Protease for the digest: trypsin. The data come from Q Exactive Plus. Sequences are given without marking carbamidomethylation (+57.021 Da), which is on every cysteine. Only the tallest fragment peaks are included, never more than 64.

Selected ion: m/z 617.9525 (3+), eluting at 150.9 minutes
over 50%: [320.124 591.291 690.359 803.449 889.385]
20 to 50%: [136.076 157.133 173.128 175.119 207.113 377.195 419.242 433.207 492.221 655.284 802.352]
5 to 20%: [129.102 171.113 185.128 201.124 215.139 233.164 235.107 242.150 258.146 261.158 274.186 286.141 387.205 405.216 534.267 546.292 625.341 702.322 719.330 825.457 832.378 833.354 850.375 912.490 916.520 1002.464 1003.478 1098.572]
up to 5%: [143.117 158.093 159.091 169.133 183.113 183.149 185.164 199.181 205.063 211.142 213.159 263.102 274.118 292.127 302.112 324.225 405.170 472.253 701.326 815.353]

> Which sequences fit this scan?
TVGM(ox)LSNMISFYDMAR
Match confidence: 98%

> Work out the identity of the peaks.
- y1, 175.119
- y3, 377.195
- y4, 492.221
- y5, 655.284
- y6, 802.352
- y7, 889.385
- y8, 1002.464
- b2, 201.124
- b3, 258.146
- b7, 719.330
- b8, 850.375
- y1-17, 158.093
- b2-18, 183.113
- b7-18, 701.326
- b8-18, 832.378
- b8-17, 833.354
- a2, 173.128
- imm. Y, 136.076
Apparently also in the isolation window: ALGLSPSEWSSILEHAR (3+), giving b2 185.128, b3 242.150, y5 625.341, y7 825.457, y8 912.490, y9 1098.572